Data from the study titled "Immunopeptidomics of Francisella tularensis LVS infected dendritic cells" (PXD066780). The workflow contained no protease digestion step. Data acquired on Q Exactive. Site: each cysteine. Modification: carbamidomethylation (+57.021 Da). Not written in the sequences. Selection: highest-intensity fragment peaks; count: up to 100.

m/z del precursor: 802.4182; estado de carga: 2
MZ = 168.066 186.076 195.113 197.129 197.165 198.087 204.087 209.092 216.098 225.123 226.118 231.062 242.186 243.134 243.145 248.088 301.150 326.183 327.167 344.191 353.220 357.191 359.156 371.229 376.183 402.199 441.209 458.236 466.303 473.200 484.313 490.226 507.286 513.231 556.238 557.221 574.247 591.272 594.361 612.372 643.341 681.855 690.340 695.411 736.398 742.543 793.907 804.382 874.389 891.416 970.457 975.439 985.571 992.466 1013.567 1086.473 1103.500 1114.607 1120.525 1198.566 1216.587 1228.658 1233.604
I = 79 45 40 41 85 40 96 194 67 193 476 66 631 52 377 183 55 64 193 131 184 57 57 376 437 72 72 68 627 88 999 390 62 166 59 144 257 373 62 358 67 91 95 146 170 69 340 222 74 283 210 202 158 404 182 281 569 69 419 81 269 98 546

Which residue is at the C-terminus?
D, aspartate.

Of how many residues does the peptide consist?
14 residues long.

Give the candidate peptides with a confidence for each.
[+42.0106]-SLKIQTSNVTNKND
P(correct): 99%
Not ruled out: none in contention

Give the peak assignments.
198.087 [TN-18 internal]; 216.098 [TN internal]; 225.123 [b2-18]; 231.062 [y2-17]; 242.186 [LK internal]; 243.134 [b2]; 243.145 [NK internal]; 248.088 [y2]; 301.150 [SNV internal]; 326.183 [TNK-18 internal]; 344.191 [TNK internal]; 353.220 [b3-18]; 357.191 [NKN internal]; 359.156 [y3-17]; 371.229 [b3]; 376.183 [y3]; 402.199 [TSNV internal]; 458.236 [TNKN internal]; 466.303 [b4-18]; 473.200 [y4-17]; 484.313 [b4]; 490.226 [y4]; 507.286 [b9(2+)]; 574.247 [y5-17]; 591.272 [y5]; 594.361 [b5-18]; 612.372 [b5]; 690.340 [y6]; 695.411 [b6-18]; 793.907 [p-17(2+)]; 804.382 [y7]; 874.389 [y8-17]; 891.416 [y8]; 975.439 [y9-17]; 985.571 [a9]; 992.466 [y9]; 1013.567 [b9]; 1103.500 [y10-17]; 1114.607 [b10]; 1120.525 [y10]; 1216.587 [y11-17]; 1228.658 [b11]; 1233.604 [y11]

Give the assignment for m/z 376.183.
The ion at m/z 376.183 is y3, corresponding to the last 3 residues (KND), charge 1+.

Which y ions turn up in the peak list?
y2, y3, y4, y5, y6, y7, y8, y9, y10 and y11.